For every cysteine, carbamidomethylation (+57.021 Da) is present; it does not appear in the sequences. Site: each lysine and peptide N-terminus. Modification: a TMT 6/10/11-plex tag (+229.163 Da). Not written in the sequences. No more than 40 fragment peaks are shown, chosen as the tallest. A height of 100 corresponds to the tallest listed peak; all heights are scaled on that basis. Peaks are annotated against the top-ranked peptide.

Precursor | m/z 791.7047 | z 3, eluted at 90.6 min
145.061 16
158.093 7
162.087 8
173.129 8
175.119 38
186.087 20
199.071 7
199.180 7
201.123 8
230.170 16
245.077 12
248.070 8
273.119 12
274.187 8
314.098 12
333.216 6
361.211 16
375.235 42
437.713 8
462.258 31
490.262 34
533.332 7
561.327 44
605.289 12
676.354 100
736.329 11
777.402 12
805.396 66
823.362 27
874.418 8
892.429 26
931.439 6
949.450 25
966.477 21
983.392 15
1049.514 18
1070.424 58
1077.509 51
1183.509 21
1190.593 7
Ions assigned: 175.119: y1 +R; 274.187: y2 +V; 375.235: y3 +T; 490.262: y4 +D; 605.289: y5 +D; 736.329: y6 +M; 823.362: y7 +S; 983.392: y8 +C; 1070.424: y9 +S; 1183.509: y10 +I; 361.211: b1 +M; 462.258: b2 +T; 561.327: b3 +V; 676.354: b4 +D; 805.396: b5 +E; 892.429: b6 +S; 949.450: b7 +G; 1077.509: b8 +Q; 1190.593: b9 +L; 158.093: y1-17; 874.418: b6-18; 931.439: b7-18; 333.216: a1; 533.332: a3; 777.402: a5; 1049.514: a8; 145.061: int(SG); 173.129: int(TV-28); 186.087: int(GQ); 201.123: int(TV); 245.077: int(DE); 248.070: int(SC); 273.119: int(SGQ); 230.170: tag ion
Possible peptides: {"MTVDESGQLISCSMDDTVR": 0.99}
Mods: only the fixed ones
Monoisotopic mass: 2372.0861 Da
Mass error: +2.6 ppm
Matched intensity: 93%
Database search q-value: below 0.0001
Protein match: WD repeat-containing protein 1 (WDR1, O75083)
Protein's organism: Homo sapiens
Order not shown by the fragments: none

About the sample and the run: Organism of origin: Homo sapiens. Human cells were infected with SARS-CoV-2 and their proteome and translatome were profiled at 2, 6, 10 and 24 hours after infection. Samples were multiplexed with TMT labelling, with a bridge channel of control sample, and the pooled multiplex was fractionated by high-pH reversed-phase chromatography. Sample details: run type: fraction series; material: cells; fraction: 3. Protease: trypsin. Setup: Q Exactive HF, HCD.